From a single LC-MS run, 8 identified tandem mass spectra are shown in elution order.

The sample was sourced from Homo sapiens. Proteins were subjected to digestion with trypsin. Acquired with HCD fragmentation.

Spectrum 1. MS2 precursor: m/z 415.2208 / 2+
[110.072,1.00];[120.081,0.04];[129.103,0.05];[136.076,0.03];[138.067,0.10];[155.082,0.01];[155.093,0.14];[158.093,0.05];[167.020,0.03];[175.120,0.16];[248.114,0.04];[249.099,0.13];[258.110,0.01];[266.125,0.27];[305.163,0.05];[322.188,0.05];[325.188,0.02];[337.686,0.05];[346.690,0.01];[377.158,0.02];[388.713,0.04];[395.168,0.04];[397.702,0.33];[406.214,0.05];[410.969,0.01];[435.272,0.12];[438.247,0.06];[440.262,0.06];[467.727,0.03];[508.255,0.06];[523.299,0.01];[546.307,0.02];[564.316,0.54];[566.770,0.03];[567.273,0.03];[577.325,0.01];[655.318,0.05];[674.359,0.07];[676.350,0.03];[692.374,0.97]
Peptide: HQELFR
Certainty: high
Other candidates: -
Calculated monoisotopic mass: 828.4242 Da
Order taken from the database: none
What each peak is:
m/z 175.12: y1
m/z 322.19: y2
m/z 435.27: y3
m/z 564.32: y4
m/z 692.37: y5
m/z 346.69: y5(2+)
m/z 266.13: b2
m/z 395.17: b3
m/z 508.26: b4
m/z 655.32: b5
m/z 158.09: y1-17
m/z 305.16: y2-17
m/z 546.31: y4-18
m/z 674.36: y5-18
m/z 337.69: y5-18(2+)
m/z 248.11: b2-18
m/z 249.10: b2-17
m/z 377.16: b3-18
m/z 406.21: p-18(2+)
m/z 258.11: int(QE)
m/z 110.07: imm(H)
m/z 120.08: imm(F)

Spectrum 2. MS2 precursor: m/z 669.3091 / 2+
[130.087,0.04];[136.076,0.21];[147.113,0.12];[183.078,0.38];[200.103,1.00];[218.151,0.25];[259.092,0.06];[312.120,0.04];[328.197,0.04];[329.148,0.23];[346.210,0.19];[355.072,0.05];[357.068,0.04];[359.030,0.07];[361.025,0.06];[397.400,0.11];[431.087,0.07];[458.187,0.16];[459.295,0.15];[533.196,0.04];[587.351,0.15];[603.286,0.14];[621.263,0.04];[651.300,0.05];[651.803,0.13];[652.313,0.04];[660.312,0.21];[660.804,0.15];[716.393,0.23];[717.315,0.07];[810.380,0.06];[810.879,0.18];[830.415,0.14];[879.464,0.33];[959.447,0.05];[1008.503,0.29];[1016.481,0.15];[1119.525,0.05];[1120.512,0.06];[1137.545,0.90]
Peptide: AQEEYEQIQAK isolated at M+1
Certainty: fairly high
Other candidates: -
Calculated monoisotopic mass: 1335.6307 Da
Order taken from the database: A1-Q2
What each peak is:
m/z 147.11: y1
m/z 218.15: y2
m/z 346.21: y3
m/z 459.30: y4
m/z 587.35: y5
m/z 716.39: y6
m/z 879.46: y7
m/z 1008.50: y8
m/z 1137.55: y9
m/z 200.10: b2
m/z 329.15: b3
m/z 458.19: b4
m/z 130.09: y1-17
m/z 328.20: y3-18
m/z 1119.53: y9-18
m/z 1120.51: y9-17
m/z 183.08: b2-17
m/z 312.12: b3-17
m/z 660.31: p-17(2+)
m/z 259.09: int(EE)
m/z 136.08: imm(Y)

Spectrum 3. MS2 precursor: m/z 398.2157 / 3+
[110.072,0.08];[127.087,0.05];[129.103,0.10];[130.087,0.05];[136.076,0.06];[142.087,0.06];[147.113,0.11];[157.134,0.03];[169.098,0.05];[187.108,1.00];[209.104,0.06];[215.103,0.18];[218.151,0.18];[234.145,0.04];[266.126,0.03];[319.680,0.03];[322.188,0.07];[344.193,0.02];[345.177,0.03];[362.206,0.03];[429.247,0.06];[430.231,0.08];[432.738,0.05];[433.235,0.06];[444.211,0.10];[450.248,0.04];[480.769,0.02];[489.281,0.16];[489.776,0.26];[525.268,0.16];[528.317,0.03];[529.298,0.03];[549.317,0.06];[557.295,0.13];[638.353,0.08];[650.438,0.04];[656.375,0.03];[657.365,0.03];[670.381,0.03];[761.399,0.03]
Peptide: DVLAHQVPN[Deamidated]AK
Certainty: fairly high
Other candidates: DVLAHQ[Deamidated]VPNAK (very low)
Calculated monoisotopic mass: 1191.6248 Da
Order taken from the database: D1-V2, A4-H5, P8-N9
What each peak is under the best match:
m/z 147.11: y1
m/z 218.15: y2
m/z 430.23: y4
m/z 529.30: y5
m/z 657.37: y6
m/z 433.24: y8(2+)
m/z 489.78: y9(2+)
m/z 215.10: b2
m/z 129.10: y1-18
m/z 130.09: y1-17
m/z 187.11: a2
m/z 209.10: int(AH)
m/z 266.13: int(HQ)
m/z 322.19: int(LAH)
m/z 450.25: int(LAHQ)
m/z 110.07: imm(H)

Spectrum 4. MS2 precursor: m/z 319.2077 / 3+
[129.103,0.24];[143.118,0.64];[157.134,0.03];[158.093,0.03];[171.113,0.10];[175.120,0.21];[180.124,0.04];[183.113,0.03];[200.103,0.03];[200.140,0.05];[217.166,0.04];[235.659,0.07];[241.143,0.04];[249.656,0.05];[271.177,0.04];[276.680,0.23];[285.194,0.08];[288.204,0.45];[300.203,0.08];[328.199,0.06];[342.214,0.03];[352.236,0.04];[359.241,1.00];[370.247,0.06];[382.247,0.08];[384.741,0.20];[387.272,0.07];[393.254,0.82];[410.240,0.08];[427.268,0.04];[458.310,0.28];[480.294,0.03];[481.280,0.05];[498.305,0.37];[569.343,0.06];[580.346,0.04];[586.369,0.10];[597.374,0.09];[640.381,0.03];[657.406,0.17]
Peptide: GIKAQVALR
Certainty: high
Other candidates: -
Calculated monoisotopic mass: 954.5974 Da
Order taken from the database: G1-I2
What each peak is:
m/z 175.12: y1
m/z 288.20: y2
m/z 359.24: y3
m/z 180.12: y3(2+)
m/z 458.31: y4
m/z 586.37: y5
m/z 657.41: y6
m/z 393.25: y7(2+)
m/z 171.11: b2
m/z 370.25: b4
m/z 498.31: b5
m/z 249.66: b5(2+)
m/z 597.37: b6
m/z 158.09: y1-17
m/z 271.18: y2-17
m/z 342.21: y3-17
m/z 569.34: y5-17
m/z 640.38: y6-17
m/z 384.74: y7-17(2+)
m/z 352.24: b4-18
m/z 480.29: b5-18
m/z 481.28: b5-17
m/z 241.14: b5-17(2+)
m/z 580.35: b6-17
m/z 382.25: b8-18(2+)
m/z 143.12: a2
m/z 200.10: int(AQ)
m/z 200.14: int(KA)
m/z 328.20: int(KAQ)
m/z 427.27: int(KAQV)

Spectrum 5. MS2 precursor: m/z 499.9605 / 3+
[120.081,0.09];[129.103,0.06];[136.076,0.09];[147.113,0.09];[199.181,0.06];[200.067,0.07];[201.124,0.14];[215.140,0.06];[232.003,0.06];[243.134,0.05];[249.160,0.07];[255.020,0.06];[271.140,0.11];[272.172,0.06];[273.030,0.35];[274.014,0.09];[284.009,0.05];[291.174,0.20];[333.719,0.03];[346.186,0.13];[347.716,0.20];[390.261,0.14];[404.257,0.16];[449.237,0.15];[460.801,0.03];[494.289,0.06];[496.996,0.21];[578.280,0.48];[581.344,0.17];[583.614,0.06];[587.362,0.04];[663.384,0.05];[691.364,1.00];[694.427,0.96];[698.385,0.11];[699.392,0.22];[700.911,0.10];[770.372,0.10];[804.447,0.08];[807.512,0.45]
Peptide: PLRVDLILENTSK
Certainty: high
Other candidates: -
Calculated monoisotopic mass: 1496.8562 Da
Order taken from the database: L2-D5, N10-S12
What each peak is:
m/z 147.11: y1
m/z 449.24: y4
m/z 578.28: y5
m/z 691.36: y6
m/z 346.19: y6(2+)
m/z 804.45: y7
m/z 700.91: y12(2+)
m/z 581.34: b5
m/z 291.17: b5(2+)
m/z 694.43: b6
m/z 347.72: b6(2+)
m/z 807.51: b7
m/z 404.26: b7(2+)
m/z 460.80: b8(2+)
m/z 129.10: y1-18
m/z 494.29: p-17(3+)
m/z 215.14: int(LE-28)
m/z 243.13: int(LE)

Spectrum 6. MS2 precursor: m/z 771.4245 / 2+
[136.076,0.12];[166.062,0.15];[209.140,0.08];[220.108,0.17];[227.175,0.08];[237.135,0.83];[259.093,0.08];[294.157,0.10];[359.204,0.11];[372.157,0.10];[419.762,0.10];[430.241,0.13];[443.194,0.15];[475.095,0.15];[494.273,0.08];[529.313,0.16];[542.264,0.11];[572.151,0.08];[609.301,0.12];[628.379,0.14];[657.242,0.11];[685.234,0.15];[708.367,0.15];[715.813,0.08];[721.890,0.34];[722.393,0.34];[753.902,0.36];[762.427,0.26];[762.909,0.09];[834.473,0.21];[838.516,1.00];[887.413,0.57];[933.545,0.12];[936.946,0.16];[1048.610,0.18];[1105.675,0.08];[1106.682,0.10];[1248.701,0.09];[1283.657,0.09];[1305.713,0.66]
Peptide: VHGSIDVGLSVMSIK
Certainty: fairly high
Other candidates: -
Calculated monoisotopic mass: 1540.8283 Da
Order taken from the database: S4-I5, G8-K15
What each peak is:
m/z 834.47: y8
m/z 933.55: y9
m/z 1248.70: y12
m/z 1305.71: y13
m/z 721.89: y14(2+)
m/z 237.14: b2
m/z 294.16: b3
m/z 494.27: b5
m/z 609.30: b6
m/z 708.37: b7
m/z 209.14: a2
m/z 762.43: p-18(2+)
m/z 762.91: p-17(2+)
m/z 722.39: y14(2+) 13C

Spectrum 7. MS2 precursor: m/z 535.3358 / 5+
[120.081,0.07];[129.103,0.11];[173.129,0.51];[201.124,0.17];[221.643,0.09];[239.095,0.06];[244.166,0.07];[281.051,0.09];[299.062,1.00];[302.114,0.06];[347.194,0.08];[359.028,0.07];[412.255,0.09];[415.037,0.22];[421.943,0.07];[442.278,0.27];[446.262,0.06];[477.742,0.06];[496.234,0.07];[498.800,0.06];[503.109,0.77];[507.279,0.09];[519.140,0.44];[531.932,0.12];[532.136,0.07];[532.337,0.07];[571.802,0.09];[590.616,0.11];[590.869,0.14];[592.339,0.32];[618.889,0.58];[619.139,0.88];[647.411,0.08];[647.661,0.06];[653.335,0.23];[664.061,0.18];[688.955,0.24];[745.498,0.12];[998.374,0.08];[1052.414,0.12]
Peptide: SLLLKKPLRVDLILENTSKVPAPK
Certainty: fairly high
Other candidates: -
Calculated monoisotopic mass: 2671.6364 Da
Order taken from the database: S1-L2, L3-K6, P7-D11, L14-V20, P21-A22, P23-K24
What each peak is:
m/z 244.17: y2
m/z 412.26: y4
m/z 592.34: y11(2+)
m/z 664.06: y18(3+)
m/z 201.12: b2
m/z 421.94: b11(3+)
m/z 688.96: b12(2+)
m/z 745.50: b13(2+)
m/z 129.10: y1-18
m/z 173.13: a2
m/z 531.93: p-17(5+)
m/z 532.14: p-17(5+) 13C
m/z 532.34: p-17(5+) 13C2

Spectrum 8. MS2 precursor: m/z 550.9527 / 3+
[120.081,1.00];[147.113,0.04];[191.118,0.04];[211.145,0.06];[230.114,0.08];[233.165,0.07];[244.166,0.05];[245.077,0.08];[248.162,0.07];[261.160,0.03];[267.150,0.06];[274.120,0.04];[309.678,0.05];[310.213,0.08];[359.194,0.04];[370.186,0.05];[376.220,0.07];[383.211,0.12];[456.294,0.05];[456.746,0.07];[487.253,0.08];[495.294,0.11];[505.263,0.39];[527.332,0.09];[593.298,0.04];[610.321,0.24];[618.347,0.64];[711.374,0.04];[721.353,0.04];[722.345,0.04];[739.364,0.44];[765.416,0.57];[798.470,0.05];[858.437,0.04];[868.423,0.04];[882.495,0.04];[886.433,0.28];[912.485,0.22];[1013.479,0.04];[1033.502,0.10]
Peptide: PLVGQDEFFLEQTK
Certainty: high
Other candidates: -
Calculated monoisotopic mass: 1649.8301 Da
Order taken from the database: P1-L2, G4-Q5
What each peak is:
m/z 147.11: y1
m/z 248.16: y2
m/z 376.22: y3
m/z 505.26: y4
m/z 618.35: y5
m/z 309.68: y5(2+)
m/z 765.42: y6
m/z 383.21: y6(2+)
m/z 912.49: y7
m/z 456.75: y7(2+)
m/z 211.15: b2
m/z 310.21: b3
m/z 495.29: b5
m/z 610.32: b6
m/z 739.36: b7
m/z 886.43: b8
m/z 1033.50: b9
m/z 359.19: y3-17
m/z 487.25: y4-18
m/z 593.30: b6-17
m/z 721.35: b7-18
m/z 722.35: b7-17
m/z 868.42: b8-18
m/z 711.37: a7
m/z 858.44: a8
m/z 230.11: int(QT)
m/z 233.17: int(FL-28)
m/z 245.08: int(DE)
m/z 261.16: int(FL)
m/z 120.08: imm(F)